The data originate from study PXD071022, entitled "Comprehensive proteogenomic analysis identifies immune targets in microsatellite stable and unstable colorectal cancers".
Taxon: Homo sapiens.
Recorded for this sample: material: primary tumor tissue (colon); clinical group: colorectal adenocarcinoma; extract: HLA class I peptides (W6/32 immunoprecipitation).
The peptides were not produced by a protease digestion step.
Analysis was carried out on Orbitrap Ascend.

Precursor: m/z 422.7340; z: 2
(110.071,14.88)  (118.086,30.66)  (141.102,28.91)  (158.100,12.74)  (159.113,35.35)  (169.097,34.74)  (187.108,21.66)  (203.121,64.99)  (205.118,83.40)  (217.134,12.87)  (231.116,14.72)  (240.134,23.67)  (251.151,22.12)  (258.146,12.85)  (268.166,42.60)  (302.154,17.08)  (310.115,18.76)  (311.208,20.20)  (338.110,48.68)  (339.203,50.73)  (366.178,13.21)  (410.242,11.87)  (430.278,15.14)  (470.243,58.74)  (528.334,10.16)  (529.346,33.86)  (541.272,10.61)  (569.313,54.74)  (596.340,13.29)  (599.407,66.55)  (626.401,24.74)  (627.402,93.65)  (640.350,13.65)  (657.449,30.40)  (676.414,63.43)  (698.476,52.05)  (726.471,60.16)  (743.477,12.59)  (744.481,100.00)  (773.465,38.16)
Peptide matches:
1) MVAPAVASV | confident
Elemental formula: C37H65N9O11S
Calculated monoisotopic mass: 843.4524 Da
Explained intensity: 36%
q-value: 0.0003
Species: Homo sapiens
Precursor neutral mass: 843.453 Da
Residues the ladder does not order: M1-V2, P4-A5
Fragment assignments: 205.118 [y(2)], 203.121 [a(2)], 470.243 [b(5)], 569.313 [b(6)], 339.203 [int VAPA], 268.166 [int VAP], 118.086 [y(1)], 240.134 [int APA], 187.108 [y(2)-H2O], 302.154 [b(3)], 231.116 [b(2)], 640.350 [b(7)], 596.340 [y(7)-H2O], 258.146 [y(3)-H2O]